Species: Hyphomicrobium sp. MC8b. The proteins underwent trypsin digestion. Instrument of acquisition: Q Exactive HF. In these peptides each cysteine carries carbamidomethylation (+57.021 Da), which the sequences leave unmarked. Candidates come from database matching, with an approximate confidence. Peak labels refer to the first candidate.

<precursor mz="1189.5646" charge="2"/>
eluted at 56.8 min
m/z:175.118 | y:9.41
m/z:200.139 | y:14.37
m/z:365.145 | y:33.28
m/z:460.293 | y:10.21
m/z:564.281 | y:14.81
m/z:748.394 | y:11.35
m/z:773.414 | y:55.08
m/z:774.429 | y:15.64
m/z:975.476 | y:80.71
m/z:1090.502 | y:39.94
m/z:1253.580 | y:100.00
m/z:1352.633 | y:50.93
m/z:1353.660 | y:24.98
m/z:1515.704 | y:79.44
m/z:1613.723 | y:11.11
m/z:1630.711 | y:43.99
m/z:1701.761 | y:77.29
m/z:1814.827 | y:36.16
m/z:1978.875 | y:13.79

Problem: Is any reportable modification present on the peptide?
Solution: No modifications to list.

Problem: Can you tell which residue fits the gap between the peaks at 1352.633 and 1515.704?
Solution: They sit 163.071 apart, and that matches tyrosine (Y) (residue mass 163.063).

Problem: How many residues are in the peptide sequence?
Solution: Length: 21 residues.

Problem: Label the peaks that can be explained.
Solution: y1 175.118 | y4 460.293 | y7 773.414 | y9 975.476 | y10 1090.502 | y11 1253.580 | y12 1352.633 | y13 1515.704 | y14 1630.711 | y15 1701.761 | y16 1814.827 | b2 200.139 | b5 564.281 | b7 748.394 | y14-NH3 1613.723 | internal-NSY 365.145

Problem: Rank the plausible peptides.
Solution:
- AKNSYLADYVYDSDNQATLAR: secure, 99%

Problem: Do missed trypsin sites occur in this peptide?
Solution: Missed after K2; count 1.

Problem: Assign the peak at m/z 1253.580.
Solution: m/z 1253.580 is assigned as y11, that is, the last 11 residues (YDSDNQATLAR), charge 1+.